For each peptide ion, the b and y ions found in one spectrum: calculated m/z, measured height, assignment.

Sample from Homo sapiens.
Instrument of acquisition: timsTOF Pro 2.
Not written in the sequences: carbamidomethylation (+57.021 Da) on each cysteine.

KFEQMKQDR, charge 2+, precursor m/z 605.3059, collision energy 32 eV
ion at 405.213, 0.68 "b3"
ion at 418.204, 0.72 "y3"
ion at 546.299, 0.14 "y4"
ion at 664.312, 0.32 "b5"
ion at 677.340, 1.00 "y5"
ion at 805.398, 0.78 "y6"
ion at 934.441, 0.74 "y7"
ion at 1035.493, 0.15 "b8"
ion at 1081.510, 0.54 "y8"

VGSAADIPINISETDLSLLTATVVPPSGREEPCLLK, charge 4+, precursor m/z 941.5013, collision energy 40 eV
ion at 386.203, 0.10 "b5"
ion at 501.230, 0.39 "b6"
ion at 551.290, 0.21 "y9(2+)"
ion at 614.314, 1.00 "b7"
ion at 630.364, 0.35 "y5"
ion at 691.858, 0.29 "y12(2+)"
ion at 711.367, 0.10 "b8"
ion at 741.393, 0.09 "y13(2+)"
ion at 790.927, 0.47 "y14(2+)"
ion at 824.451, 0.09 "b9"
ion at 841.451, 0.09 "y15(2+)"
ion at 876.969, 0.60 "y16(2+)"
ion at 927.493, 0.18 "y17(2+)"
ion at 984.035, 0.58 "y18(2+)"
ion at 1040.577, 0.25 "y19(2+)"
ion at 1044.551, 0.75 "y8"
ion at 1051.578, 0.19 "b11"
ion at 1140.635, 0.32 "y21(2+)"
ion at 1248.672, 0.52 "y23(2+)"
ion at 1285.657, 0.09 "y11"
ion at 1382.710, 0.23 "y12"

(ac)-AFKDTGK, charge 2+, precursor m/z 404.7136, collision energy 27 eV
ion at 305.182, 0.27 "y3"
ion at 389.218, 0.35 "b3"
ion at 420.209, 0.12 "y4"
ion at 504.245, 0.26 "b4"
ion at 548.304, 1.00 "y5"
ion at 695.372, 0.23 "y6"

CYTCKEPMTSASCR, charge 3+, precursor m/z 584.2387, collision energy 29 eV
ion at 324.101, 0.58 "b2"
ion at 422.182, 0.35 "y3"
ion at 455.199, 0.23 "y8(2+)"
ion at 470.189, 0.37 "b7(2+)"
ion at 493.219, 0.65 "y4"
ion at 535.709, 0.85 "b8(2+)"
ion at 580.251, 1.00 "y5"
ion at 583.768, 0.49 "y10(2+)"
ion at 585.180, 0.35 "b4"
ion at 663.784, 0.19 "y11(2+)"
ion at 681.298, 0.45 "y6"
ion at 713.275, 0.23 "b5"
ion at 714.307, 0.18 "y12(2+)"
ion at 795.839, 0.54 "y13(2+)"
ion at 812.339, 0.16 "y7"
ion at 842.317, 0.35 "b6"
ion at 909.392, 0.58 "y8"
ion at 1038.434, 0.15 "y9"
ion at 1070.410, 0.15 "b8"
ion at 1326.560, 0.07 "y11"

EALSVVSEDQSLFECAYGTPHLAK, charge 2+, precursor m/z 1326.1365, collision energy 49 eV
ion at 468.293, 0.30 "y4"
ion at 565.346, 0.29 "y5"
ion at 723.415, 1.00 "y7"
ion at 1058.500, 0.13 "b10"
ion at 1145.532, 0.13 "b11"

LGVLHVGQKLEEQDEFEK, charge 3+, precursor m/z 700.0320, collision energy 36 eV
ion at 270.181, 0.88 "b3"
ion at 276.155, 0.35 "y2"
ion at 383.265, 0.43 "b4"
ion at 423.224, 0.54 "y3"
ion at 520.324, 0.35 "b5"
ion at 523.329, 0.28 "b10(2+)"
ion at 527.222, 1.00 "y8(2+)"
ion at 552.266, 0.13 "y4"
ion at 587.851, 0.55 "b11(2+)"
ion at 619.393, 0.51 "b6"
ion at 647.812, 0.35 "y10(2+)"
ion at 667.293, 0.73 "y5"
ion at 740.352, 0.57 "y12(2+)"
ion at 789.886, 0.15 "y13(2+)"
ion at 795.352, 0.45 "y6"
ion at 804.473, 0.55 "b8"
ion at 838.436, 0.72 "b15(2+)"
ion at 858.415, 0.28 "y14(2+)"
ion at 914.957, 0.54 "y15(2+)"
ion at 924.395, 0.50 "y7"
ion at 932.568, 0.34 "b9"
ion at 976.492, 0.12 "b17(2+)"
ion at 993.002, 0.73 "y17(2+)"
ion at 1053.437, 0.13 "y8"
ion at 1166.521, 0.54 "y9"
ion at 1294.616, 0.15 "y10"
ion at 1479.696, 0.28 "y12"
ion at 1578.765, 0.12 "y13"

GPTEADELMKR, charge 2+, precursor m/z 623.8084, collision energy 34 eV
ion at 256.129, 0.27 "b3"
ion at 303.214, 0.40 "y2"
ion at 385.172, 0.10 "b4"
ion at 434.254, 0.52 "y3"
ion at 456.209, 0.30 "b5"
ion at 547.338, 0.42 "y4"
ion at 571.236, 0.10 "b6"
ion at 676.381, 0.15 "y5"
ion at 700.278, 0.12 "b7"
ion at 791.408, 1.00 "y6"
ion at 813.362, 0.33 "b8"
ion at 862.445, 0.77 "y7"
ion at 991.488, 0.41 "y8"
ion at 1092.535, 0.10 "y9"
ion at 1189.588, 0.10 "y10"